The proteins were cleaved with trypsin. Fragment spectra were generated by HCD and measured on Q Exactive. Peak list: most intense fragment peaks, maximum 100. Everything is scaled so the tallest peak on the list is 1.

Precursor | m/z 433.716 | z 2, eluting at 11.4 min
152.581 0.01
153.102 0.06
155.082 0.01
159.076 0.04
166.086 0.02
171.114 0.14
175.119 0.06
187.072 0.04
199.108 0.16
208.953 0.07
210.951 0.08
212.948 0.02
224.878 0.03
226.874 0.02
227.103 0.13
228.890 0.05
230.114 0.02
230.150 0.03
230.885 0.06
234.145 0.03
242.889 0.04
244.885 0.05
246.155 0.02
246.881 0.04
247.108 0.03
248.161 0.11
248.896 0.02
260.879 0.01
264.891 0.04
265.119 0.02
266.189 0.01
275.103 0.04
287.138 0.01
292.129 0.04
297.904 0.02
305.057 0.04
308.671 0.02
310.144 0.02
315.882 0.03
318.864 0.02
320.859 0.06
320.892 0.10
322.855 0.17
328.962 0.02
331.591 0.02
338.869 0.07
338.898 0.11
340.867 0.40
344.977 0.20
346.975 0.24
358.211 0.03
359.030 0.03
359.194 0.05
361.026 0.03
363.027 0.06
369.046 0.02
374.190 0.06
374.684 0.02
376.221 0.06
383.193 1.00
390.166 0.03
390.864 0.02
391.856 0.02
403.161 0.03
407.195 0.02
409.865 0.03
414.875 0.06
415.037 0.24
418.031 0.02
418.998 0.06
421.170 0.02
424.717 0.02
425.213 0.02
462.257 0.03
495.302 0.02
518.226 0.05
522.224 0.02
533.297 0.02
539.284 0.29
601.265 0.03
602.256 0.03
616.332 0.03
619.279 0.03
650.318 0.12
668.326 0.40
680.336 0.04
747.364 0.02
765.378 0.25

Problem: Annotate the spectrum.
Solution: {"248.161": "y2 +TK", "376.221": "y3 +Q", "539.284": "y4 +Y", "668.326": "y5 +E", "765.378": "y6 +P", "383.193": "y6++", "199.108": "b2 +TP", "619.279": "b5 +EYQ", "230.150": "y2-H2O", "358.211": "y3-H2O", "359.194": "y3-NH3", "650.318": "y5-H2O", "747.364": "y6-H2O", "374.190": "y6-H2O++", "374.684": "y6-NH3++", "310.144": "b3-H2O", "601.265": "b5-H2O", "171.114": "a2", "227.103": "internal-PE", "230.114": "internal-QT", "292.129": "internal-YQ", "390.166": "internal-PEY", "403.161": "internal-EYQ-H2O", "421.170": "internal-EYQ", "518.226": "internal-PEYQ", "522.224": "internal-EYQT"}

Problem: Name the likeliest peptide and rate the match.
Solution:
1. TPEYQTK [99%]

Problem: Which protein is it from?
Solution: Ribulose bisphosphate carboxylase large chain (rbcL, Q3C1J4, Nicotiana sylvestris), residues 26 to 32 (not unique: other genes encoding it, 2).

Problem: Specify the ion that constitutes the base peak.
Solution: Peak at m/z 383.193, assigned y6++: the last 6 residues (PEYQTK), charge 2+.

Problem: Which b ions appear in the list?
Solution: b2 and b5.